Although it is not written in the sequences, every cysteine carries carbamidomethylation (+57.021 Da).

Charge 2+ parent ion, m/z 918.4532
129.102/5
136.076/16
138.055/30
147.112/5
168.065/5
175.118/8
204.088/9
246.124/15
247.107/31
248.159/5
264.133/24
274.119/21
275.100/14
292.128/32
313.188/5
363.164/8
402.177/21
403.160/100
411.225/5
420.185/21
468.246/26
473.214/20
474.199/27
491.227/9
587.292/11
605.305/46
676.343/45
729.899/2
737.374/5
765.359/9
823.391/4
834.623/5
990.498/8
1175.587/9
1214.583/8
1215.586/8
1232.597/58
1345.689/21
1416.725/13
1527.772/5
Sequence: QYQALGGGANTVAHGYTK [very high, 99%]
Elemental formula: C80H122N24O26 | Error: -2.4 ppm | Intensity explained: 83% | Cleavages seen: 12 of 17 | Protein: Aquaporin PIP1-1 (PIP1-1, P61837)
Assignments: 403.160 -> b3-17, 1232.597 -> y13, 605.305 -> y5, 676.343 -> y6, 292.128 -> b2, 474.199 -> b4-17, 468.246 -> y4, 264.133 -> a2, 402.177 -> b3-18, 1345.689 -> y14, 420.185 -> b3, 274.119 -> b2-18, 473.214 -> b4-18, 136.076 -> immonium Y, 275.100 -> b2-17, 1416.725 -> y15, 587.292 -> b5-17, 1175.587 -> y12, 491.227 -> b4, 990.498 -> y9, 1215.586 -> y13-17, 363.164 -> internal YQA, 1214.583 -> b13-17, 129.102 -> y1-18, 313.188 -> internal QAL, 411.225 -> y3, 1527.772 -> y16-17, 147.112 -> y1, 248.159 -> y2

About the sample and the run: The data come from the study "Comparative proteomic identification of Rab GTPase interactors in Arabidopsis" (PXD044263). The material is from Arabidopsis thaliana. Proteolysis was carried out with trypsin. These spectra were measured on Q Exactive.